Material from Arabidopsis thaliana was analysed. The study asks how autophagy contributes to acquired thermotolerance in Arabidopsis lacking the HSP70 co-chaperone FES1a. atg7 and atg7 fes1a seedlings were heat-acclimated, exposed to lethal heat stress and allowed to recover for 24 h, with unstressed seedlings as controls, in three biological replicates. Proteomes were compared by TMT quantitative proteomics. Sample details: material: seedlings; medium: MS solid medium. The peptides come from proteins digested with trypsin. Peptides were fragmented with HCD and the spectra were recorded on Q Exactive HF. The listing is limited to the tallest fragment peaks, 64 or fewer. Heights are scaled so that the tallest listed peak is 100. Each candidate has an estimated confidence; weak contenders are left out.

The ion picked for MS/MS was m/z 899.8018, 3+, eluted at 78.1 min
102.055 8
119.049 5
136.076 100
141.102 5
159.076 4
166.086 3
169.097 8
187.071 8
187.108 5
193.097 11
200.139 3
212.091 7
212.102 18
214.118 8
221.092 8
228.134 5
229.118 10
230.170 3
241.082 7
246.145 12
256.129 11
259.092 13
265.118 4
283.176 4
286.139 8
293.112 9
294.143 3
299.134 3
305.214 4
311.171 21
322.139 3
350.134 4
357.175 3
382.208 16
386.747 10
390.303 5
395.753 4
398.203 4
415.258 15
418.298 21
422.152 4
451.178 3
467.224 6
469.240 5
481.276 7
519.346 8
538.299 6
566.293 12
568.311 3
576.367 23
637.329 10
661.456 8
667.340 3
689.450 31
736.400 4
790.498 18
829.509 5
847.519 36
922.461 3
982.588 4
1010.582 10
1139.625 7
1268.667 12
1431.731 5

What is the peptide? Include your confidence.
(tmtpro)-ITGITGYEEYPASPNVAVGEVNL
Match confidence: almost certain

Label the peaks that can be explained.
102.055 Imm-E, 136.076 Imm-Y, 141.102 int(PA-CO), 159.076 int(TG), 169.097 int(PA), 187.071 int(GE), 193.097 int(GY-CO), 212.102 int(PN), 214.118 int(NV), 221.092 int(GY), 228.134 y2-H2O, 229.118 y2-NH3, 241.082 int(EE-H2O), 246.145 y2, 256.129 int(PAS), 259.092 int(EE), 265.118 int(YE-CO), 286.139 int(VGE), 293.112 int(YE), 299.134 int(SPN), 305.214 cleaved tag, 311.171 int(PNV), 322.139 int(TGY), 350.134 int(GYE), 357.175 int(AVGE), 382.208 int(PNVA), 390.303 a1, 398.203 int(SPNV), 418.298 b1, 422.152 int(YEE), 451.178 int(TGYE), 467.224 int(PASPN), 481.276 int(PNVAV), 519.346 b2, 538.299 int(PNVAVG), 566.293 int(PASPNV), 576.367 b3, 661.456 a4, 689.450 b4, 790.498 b5, 829.509 b6-H2O, 847.519 b6, 982.588 a7, 1010.582 b7, 1139.625 b8, 1268.667 b9, 1431.731 b10

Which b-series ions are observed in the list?
b1, b2, b3, b4, b5, b6, b7, b8, b9 and b10.